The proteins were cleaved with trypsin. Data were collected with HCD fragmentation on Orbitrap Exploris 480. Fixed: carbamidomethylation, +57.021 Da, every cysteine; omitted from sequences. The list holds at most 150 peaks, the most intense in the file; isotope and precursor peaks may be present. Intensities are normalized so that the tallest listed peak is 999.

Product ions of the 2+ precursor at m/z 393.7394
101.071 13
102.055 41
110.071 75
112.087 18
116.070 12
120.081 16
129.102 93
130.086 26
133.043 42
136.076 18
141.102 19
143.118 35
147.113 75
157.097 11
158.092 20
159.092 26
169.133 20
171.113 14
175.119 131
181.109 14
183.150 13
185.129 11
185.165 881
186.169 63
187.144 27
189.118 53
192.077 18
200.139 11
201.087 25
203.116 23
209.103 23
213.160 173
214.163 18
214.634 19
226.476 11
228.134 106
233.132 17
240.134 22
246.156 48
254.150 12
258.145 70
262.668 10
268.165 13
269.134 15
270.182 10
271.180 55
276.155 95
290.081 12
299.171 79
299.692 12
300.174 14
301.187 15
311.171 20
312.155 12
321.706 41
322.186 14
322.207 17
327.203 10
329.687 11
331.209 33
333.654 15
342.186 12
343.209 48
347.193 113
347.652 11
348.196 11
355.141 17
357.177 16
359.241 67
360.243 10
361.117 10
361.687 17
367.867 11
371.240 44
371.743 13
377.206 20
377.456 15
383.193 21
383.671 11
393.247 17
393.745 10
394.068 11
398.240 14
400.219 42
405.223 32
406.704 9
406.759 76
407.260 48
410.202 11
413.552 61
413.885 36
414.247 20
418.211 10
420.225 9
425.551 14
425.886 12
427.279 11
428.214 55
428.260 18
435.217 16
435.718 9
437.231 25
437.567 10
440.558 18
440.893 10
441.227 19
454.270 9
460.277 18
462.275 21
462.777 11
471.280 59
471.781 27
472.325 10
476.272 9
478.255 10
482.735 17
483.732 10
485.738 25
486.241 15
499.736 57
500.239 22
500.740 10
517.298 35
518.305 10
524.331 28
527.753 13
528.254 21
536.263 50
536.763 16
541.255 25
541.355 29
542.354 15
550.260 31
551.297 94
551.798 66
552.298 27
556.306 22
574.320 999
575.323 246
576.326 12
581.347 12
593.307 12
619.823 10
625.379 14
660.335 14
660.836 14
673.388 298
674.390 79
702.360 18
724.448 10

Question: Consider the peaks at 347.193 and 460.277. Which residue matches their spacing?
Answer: Spacing 113.084 -> leucine or isoleucine (L/I), residue mass 113.084.

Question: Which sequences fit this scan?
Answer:
- LVGGLAEK (confidence 99%)

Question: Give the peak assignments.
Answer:
y1	147.113
y2	276.155
y3	347.193
y4	460.277
y5	517.298
y6	574.320
y7	673.388
b2	213.160
b3	270.182
b4	327.203
y1-H2O	129.102
y1-NH3	130.086
y2-H2O	258.145
y6-H2O	556.306
a2	185.165
int(GL-CO)	143.118
int(VG)	157.097
int(GL)	171.113
int(LA)	185.129
int(AE)	201.087
int(GGL)	228.134
int(GGLA)	299.171
immonium E	102.055
a2 M+1	186.169
b2 M+1	214.163
int(GGLA) M+1	300.174
y3 M+1	348.196
y5 M+1	518.305
y6 M+1	575.323
y6 M+2	576.326
y7 M+1	674.390

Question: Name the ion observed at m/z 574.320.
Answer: m/z 574.320 is y6: the last 6 residues (GGLAEK), charge 1+.